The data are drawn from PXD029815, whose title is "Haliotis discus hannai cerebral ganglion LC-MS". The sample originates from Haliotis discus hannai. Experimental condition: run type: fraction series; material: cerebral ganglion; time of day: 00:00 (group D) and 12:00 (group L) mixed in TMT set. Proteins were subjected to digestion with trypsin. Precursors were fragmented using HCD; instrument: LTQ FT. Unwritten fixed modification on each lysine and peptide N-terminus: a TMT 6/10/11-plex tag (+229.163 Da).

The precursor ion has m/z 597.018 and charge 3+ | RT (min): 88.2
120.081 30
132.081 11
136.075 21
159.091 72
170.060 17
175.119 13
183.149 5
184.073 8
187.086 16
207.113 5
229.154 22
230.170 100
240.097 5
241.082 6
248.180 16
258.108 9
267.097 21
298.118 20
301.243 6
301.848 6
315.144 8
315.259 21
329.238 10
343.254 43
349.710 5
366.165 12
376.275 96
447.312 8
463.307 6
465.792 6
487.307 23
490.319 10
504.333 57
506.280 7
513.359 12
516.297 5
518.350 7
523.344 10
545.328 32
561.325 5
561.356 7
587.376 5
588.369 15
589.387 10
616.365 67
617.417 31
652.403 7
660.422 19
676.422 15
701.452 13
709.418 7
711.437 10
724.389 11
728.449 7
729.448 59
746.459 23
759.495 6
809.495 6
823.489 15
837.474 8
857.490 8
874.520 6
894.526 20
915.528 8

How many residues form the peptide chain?
The peptide has 10 residues.

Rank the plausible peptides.
IW(+15.99)AIWQELQK
Confidence in the match: fairly confident, 90%
Close rivals: none in contention

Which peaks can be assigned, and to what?
159.091 (immonium W); 230.170 (whole tag); 240.097 (int QE-H2O); 258.108 (int QE); 315.144 (int WQ); 315.259 (a(1)); 343.254 (b(1)); 376.275 (y(1)); 487.307 (y(2)-NH3); 504.333 (y(2)); 545.328 (b(2)); 588.369 (a(3)); 616.365 (b(3)); 617.417 (y(3)); 701.452 (a(4)); 711.437 (b(4)-H2O); 728.449 (y(4)-H2O); 729.448 (b(4)); 746.459 (y(4)); 857.490 (y(5)-NH3); 874.520 (y(5)); 915.528 (b(5))

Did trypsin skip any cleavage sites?
No site was missed.

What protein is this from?
Hemocyanin type 1 (A0A7R6RYX0), residues 1903 to 1912.

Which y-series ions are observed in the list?
y1, y2, y3, y4 and y5.